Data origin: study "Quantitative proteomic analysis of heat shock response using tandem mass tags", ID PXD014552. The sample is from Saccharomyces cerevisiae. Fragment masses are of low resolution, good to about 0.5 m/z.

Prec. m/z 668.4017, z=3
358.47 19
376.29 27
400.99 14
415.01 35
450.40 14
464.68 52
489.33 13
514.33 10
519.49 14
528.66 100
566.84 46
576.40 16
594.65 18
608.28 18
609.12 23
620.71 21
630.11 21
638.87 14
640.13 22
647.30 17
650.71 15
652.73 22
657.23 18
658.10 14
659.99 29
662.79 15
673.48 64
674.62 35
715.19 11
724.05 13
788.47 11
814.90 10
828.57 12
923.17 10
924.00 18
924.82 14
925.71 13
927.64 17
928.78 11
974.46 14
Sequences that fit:
- (+229.16)-K(+229.16)GALVQC(+57.02)DPSIK(+229.16) - 99%
PTMs: a TMT 6/10/11-plex tag on the N-terminus, a TMT 6/10/11-plex tag on K1, carbamidomethylation on C7 and a TMT 6/10/11-plex tag on K12 | Source protein: General transcription and DNA repair factor IIH subunit TFB5 (TFB5, Q3E7C1) | Residues: 6-17 | Species: Saccharomyces cerevisiae | Measured neutral mass: 2002.183 Da | Stretches of unproven order: K1-L4
Annotated peaks: 376.29 y1, 489.33 y2, 576.40 y3, 673.48 y4, 788.47 y5, 828.57 b4, 415.01 b4++, 927.64 b5, 464.68 b5++, 528.66 b6++, 608.28 b7++, 814.90 b11++, 519.49 b6-H2O++, 662.79 precursor-H2O+++, 674.62 y4 isotope, 928.78 b5 isotope